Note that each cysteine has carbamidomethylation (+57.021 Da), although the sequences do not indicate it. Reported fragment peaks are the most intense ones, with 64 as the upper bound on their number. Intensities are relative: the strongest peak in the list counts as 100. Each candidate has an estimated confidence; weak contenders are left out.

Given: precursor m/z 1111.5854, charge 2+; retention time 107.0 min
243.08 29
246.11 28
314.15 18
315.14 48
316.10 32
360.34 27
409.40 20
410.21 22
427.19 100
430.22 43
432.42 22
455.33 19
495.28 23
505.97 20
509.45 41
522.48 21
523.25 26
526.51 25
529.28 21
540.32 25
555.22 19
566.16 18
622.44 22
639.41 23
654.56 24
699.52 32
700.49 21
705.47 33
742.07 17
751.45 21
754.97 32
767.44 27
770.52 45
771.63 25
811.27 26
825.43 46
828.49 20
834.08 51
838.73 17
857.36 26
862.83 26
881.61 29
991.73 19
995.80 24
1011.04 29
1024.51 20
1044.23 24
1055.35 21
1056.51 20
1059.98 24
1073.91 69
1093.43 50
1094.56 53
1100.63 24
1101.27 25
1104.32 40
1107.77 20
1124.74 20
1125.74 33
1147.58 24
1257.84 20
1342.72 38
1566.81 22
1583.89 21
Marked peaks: y2 +AR (246.11); y7 (825.43); y12 (1342.72); y14 +QI (1583.89); b4 (427.19); b5 +L (540.32); b6 +V (639.41); b7 +Q (767.44); b4-NH3 (410.21); b5-NH3 (523.25); b6-NH3 (622.44)
Top hit: IANQLVQIAFEGLGMDYIAR 99%
Modifications: none
Calculated mass: 2221.1565 Da
Precursor mass error: -0.1 ppm
Bonds covered: 7 of 19
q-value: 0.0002
Residues whose order the peaks leave open: I1-Q4, A9-L13, G14-I18, A19-R20

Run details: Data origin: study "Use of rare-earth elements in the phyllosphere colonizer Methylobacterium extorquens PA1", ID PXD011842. The biological material was derived from Methylorubrum extorquens PA1. Conditions of this sample: strain: PA1; material: bacterial cells. The sample was digested using trypsin. Acquisition details: instrument Orbitrap Fusion, fragmentation HCD. Fragment tolerance: 0.5 m/z.